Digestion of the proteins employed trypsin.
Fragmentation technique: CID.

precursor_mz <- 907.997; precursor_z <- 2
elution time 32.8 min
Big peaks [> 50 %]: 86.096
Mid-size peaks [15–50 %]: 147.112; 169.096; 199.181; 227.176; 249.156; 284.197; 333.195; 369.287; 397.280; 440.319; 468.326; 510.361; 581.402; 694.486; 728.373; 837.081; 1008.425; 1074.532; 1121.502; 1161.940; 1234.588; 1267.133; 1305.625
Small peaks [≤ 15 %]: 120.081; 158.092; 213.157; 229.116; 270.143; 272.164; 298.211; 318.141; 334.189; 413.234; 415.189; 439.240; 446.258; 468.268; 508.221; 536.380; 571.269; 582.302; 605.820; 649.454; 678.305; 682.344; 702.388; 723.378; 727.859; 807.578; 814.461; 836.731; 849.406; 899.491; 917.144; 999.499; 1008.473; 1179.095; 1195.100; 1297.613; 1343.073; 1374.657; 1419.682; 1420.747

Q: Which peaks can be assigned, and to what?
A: 147.112 [y1 +K] | 333.195 [y2 +W] | 678.305 [y5 +ETD] | 1008.425 [y8 +DQS] | 1121.502 [y9 +I] | 1234.588 [y10 +L] | 1305.625 [y11 +A] | 227.176 [b2 +IL] | 284.197 [b3 +G] | 397.280 [b4 +I] | 510.361 [b5 +L] | 581.402 [b6 +A] | 694.486 [b7 +L] | 807.578 [b8 +I] | 199.181 [a2] | 369.287 [a4] | 899.491 [prec-NH3^2] | 229.116 [ID internal] | 298.211 [ILA internal] | 86.096 [L/I immonium]

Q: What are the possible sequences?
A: ILGILALIDQSETDWK (very high, 99%)

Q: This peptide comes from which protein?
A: inorganic diphosphatase (PPA2, A0A3Q2I8U5), residues 170 to 185.

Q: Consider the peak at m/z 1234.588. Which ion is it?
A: m/z 1234.588 is due to y10, that is, the last 10 residues (LIDQSETDWK), charge 1+.

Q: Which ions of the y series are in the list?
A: y1, y2, y5, y8, y9, y10 and y11.

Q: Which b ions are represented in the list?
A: b2, b3, b4, b5, b6, b7 and b8.